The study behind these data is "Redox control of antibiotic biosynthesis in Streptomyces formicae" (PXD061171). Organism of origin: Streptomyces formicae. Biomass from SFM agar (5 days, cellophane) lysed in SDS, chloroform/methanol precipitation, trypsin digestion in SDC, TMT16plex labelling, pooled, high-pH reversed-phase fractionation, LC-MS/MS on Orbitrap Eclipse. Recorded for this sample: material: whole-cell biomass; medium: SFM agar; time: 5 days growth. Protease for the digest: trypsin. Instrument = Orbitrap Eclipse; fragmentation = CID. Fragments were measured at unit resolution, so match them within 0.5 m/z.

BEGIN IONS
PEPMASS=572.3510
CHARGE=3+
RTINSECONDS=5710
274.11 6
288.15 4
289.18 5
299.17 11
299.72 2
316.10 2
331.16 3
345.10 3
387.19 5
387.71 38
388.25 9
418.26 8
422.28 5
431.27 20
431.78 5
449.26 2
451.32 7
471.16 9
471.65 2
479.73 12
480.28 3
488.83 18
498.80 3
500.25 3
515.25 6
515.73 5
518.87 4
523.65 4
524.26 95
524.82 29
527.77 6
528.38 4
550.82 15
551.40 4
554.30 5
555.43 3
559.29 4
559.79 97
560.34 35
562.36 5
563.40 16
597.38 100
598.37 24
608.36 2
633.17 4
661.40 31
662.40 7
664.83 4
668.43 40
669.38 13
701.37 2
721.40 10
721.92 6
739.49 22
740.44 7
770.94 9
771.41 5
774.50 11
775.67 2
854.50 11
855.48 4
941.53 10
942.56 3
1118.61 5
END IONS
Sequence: (tmtpro)-ISGVLSDAAPLLVR
Chance of being right: 0.99
PTMs: a TMTpro tag on the N-terminus
Matched intensity: 78%
Cleavages seen: 12 of 13
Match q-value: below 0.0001
From protein: Xylulose kinase (xylB, A0A291Q227)
Species: Streptomyces formicae
Measured neutral mass: 1714.031 Da
Residues whose order the peaks leave open: S2-G3
Fragment assignments: 597.38 (y5) | 559.79 (b9^2+) | 524.26 (b8^2+) | 668.43 (y6) | 387.71 (b5^2+) | 661.40 (b4) | 598.37 (y5 isotope) | 739.49 (y7) | 431.27 (b6^2+) | 488.83 (b7^2+) | 550.82 (b9-H2O^2+) | 669.38 (y6 isotope) | 479.73 (b7-H2O^2+) | 299.17 (y5^2+) | 854.50 (y8) | 774.50 (b5) | 941.53 (y9) | 721.40 (b12^2+) | 770.94 (b13^2+) | 471.16 (y9^2+) | 418.26 (b1) | 662.40 (b4 isotope) | 740.44 (y7 isotope) | 274.11 (y2) | 515.25 (b8-H2O^2+) | 527.77 (y10^2+) | 1118.61 (b9) | 387.19 (y3) | 562.36 (b3) | 855.48 (y8 isotope) | 664.83 (b11^2+) | 942.56 (y9 isotope) | 500.25 (y4) | 775.67 (b5 isotope)